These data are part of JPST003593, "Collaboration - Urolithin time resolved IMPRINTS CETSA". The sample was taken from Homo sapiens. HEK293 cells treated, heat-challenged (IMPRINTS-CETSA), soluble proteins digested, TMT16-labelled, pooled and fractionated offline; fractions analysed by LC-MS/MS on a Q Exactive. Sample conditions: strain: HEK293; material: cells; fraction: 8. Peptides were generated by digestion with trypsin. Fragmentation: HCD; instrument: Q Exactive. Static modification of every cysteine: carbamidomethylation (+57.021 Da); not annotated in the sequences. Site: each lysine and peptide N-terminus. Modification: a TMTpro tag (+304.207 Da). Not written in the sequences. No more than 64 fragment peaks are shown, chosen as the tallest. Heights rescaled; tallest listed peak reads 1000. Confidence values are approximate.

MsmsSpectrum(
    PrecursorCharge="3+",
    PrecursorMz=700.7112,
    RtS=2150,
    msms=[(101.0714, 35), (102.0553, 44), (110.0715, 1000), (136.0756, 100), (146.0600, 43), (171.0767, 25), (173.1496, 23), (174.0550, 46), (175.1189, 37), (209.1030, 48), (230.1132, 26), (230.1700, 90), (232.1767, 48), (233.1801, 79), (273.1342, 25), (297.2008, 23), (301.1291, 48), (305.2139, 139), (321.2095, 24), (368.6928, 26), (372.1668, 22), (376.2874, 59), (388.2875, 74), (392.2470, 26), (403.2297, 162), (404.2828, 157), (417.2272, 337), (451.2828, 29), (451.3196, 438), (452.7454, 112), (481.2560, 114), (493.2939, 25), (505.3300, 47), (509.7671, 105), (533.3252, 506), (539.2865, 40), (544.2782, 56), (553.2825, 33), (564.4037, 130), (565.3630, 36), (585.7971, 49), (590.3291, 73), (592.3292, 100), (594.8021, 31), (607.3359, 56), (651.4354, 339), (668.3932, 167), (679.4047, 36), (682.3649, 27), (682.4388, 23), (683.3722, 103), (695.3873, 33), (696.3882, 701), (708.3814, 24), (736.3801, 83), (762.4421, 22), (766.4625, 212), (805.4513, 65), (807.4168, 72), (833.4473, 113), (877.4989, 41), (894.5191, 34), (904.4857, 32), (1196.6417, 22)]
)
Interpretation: VEYHAGGSTQN[Deamidated]SIK
Confidence: secure
Other candidates: none close
Modified residues: deamidation on N11
Molecular formula: C79[13C]14H148N20[15N]4O30
Calculated monoisotopic mass: 2099.1144 Da
Precursor error: -1.3 ppm
Protein: Adenosine kinase (ADK, P55263)
Position in protein: 75-88
Measured neutral mass: 2099.112 Da
Peak annotations:
451.3196 y1 +K
564.4037 y2 +I
651.4354 y3 +S
766.4625 y4 +N[Deamidated]
894.5191 y5 +Q
1196.6417 y9
404.2828 b1 +V
533.3252 b2 +E
696.3882 b3 +Y
833.4473 b4 +H
417.2272 b4^2
904.4857 b5 +A
452.7454 b5^2
481.2560 b6^2 +G
509.7671 b7^2 +G
553.2825 b8^2 +S
877.4989 y5-NH3
544.2782 b8-H2O^2
594.8021 b9-H2O^2
376.2874 a1
505.3300 a2
668.3932 a3
805.4513 a4
209.1030 int HA
230.1132 int TQ
273.1342 int YH-CO
301.1291 int YH
372.1668 int YHA
101.0714 immonium Q
102.0553 immonium E
110.0715 immonium H
136.0756 immonium Y
305.2139 whole tag